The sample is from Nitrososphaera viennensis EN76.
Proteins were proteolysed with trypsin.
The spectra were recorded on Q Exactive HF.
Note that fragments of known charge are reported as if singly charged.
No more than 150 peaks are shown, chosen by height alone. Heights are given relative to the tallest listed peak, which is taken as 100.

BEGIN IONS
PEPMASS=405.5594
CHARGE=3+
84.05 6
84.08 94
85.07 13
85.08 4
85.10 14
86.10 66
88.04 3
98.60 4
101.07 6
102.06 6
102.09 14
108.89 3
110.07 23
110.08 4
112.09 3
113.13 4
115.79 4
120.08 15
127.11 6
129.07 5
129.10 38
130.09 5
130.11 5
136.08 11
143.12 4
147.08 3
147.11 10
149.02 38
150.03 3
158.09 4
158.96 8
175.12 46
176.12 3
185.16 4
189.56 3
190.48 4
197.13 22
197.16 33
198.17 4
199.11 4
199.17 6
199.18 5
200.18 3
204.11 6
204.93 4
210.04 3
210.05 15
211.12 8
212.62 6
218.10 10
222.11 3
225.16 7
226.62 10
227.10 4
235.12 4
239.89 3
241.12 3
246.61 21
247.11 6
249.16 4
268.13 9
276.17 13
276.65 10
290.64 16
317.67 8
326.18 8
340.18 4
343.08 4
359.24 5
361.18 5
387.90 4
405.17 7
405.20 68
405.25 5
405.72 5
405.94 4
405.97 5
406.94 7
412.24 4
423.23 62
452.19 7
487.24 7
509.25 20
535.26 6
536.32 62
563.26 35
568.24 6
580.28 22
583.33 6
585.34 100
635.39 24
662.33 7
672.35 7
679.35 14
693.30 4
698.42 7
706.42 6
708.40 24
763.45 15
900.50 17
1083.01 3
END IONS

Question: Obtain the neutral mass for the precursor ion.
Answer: First m/z − 1.00728, then × 3: 1213.656 Da.

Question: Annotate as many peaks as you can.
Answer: 84.05 E-H2O immonium | 84.08 K-NH3 immonium | 85.08 K-NH3 immonium+i | 86.10 L/I immonium | 101.07 GA-CO internal | 102.06 E immonium | 110.07 H immonium | 112.09 R-NH3 immonium | 120.08 F immonium | 129.07 GA internal | 158.09 y1-NH3 | 175.12 y1 | 176.12 y1+i | 218.10 b4-NH3²⁺ | 226.62 b4²⁺ | 246.61 b5-NH3²⁺ | 247.11 b5-NH3²⁺+i | 276.17 y2 | 290.64 b6²⁺ | 340.18 b7²⁺ | 423.23 y3 | 509.25 b5 | 536.32 y4 | 563.26 b6-NH3 | 580.28 b6 | 635.39 y5 | 662.33 b7-NH3 | 679.35 b7 | 706.42 y6 | 763.45 y7 | 900.50 y8

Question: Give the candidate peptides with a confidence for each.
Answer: KGEHGAVLFTR (confident, 99%)

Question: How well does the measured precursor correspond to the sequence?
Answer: m/z calculated: 405.5595. Resulting error: -0.3 ppm.

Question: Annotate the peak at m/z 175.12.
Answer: For m/z 175.12, the assignment is y1: the last residue (R), charge 1+.

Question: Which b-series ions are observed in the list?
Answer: b4, b5, b6 and b7.